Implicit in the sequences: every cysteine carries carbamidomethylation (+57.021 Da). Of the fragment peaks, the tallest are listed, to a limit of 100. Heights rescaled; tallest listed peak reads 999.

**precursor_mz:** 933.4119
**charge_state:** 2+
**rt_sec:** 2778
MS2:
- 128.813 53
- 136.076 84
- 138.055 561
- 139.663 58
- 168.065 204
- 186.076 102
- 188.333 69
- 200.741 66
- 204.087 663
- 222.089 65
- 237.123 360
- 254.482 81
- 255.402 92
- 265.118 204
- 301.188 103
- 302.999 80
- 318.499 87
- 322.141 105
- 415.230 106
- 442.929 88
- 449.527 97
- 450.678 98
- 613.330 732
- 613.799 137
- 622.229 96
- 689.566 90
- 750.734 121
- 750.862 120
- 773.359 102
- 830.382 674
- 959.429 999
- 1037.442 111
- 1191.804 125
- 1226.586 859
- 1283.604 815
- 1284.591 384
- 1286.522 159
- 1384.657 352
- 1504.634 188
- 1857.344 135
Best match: TYGCTGPGLEGCPTNGPK
P(correct): 99%
Elemental formula: C77H120N22O28S2 | Backbone bonds with an ion: 11 of 17 | Measured neutral mass: 1864.809 Da | Residues the ladder does not order: T1-Y2, P7-L9, P13-T14, G16-K18
Annotation: imm. Y 136.076; a2 237.123; b2 265.118; y3 301.188; b3 322.141; y4 415.230; y6 613.330; y12(2+) 613.799; b6-H2O 622.229; y7 773.359; y8 830.382; y9 959.429; y12 1226.586; y13 1283.604; y14 1384.657

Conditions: Source organism: Homo sapiens. Sample details: material: cells; treatment: EGF; extract: EGFR immunoprecipitate; method: AP-MS, Q Exactive. Dissociation method: HCD.